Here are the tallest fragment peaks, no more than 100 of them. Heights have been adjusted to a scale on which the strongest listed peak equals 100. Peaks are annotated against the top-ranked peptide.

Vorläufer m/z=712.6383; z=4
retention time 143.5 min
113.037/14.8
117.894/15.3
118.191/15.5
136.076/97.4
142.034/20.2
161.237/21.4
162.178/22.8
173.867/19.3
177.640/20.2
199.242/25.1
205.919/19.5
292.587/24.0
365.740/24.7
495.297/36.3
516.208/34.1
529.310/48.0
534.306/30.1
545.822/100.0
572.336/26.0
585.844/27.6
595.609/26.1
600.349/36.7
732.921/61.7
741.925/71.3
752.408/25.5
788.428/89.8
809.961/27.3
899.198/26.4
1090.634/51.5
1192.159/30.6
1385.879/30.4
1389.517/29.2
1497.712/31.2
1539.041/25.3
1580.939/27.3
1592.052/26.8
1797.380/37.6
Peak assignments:
  136.08 Imm-Y
  495.30 b6^2
  529.31 y5
  545.82 b7^2
  600.35 y6
  732.92 b11-H2O^2
  741.93 b11^2
  788.43 y8
  1090.63 b7
Proposed sequence: [TMTpro]-RPLGNFTPPPTYAETLSTAPVASR (0.90)
Modifications: a TMTpro tag on the N-terminus; Chemical formula: C122[13C]7H204N32[15N]2O38; Calculated monoisotopic mass: 2846.5251 Da; Error: -0.4 ppm; Bonds covered: 6 of 23; Source protein: Synaptopodin (Synpo, Q8CC35); Residues: 541-564; Measured neutral mass: 2846.524 Da

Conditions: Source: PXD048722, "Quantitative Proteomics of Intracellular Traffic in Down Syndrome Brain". In terms of species, the sample is from Mus musculus. Cortex synaptic (Triton-insoluble) fraction; urea/thiourea extraction, barocycler trypsin digestion, TMTpro 16plex labelling, high-pH reversed-phase fractionation with concatenation; nanoLC C18 on Orbitrap Eclipse with FAIMS (CV -45/-60/-75), HCD MS2. The sample: strain: Ts65Dn x B6C3F1 offspring; material: cerebral cortex synaptic fraction; extract: Triton-insoluble synaptic fraction. Digestion of the proteins employed trypsin.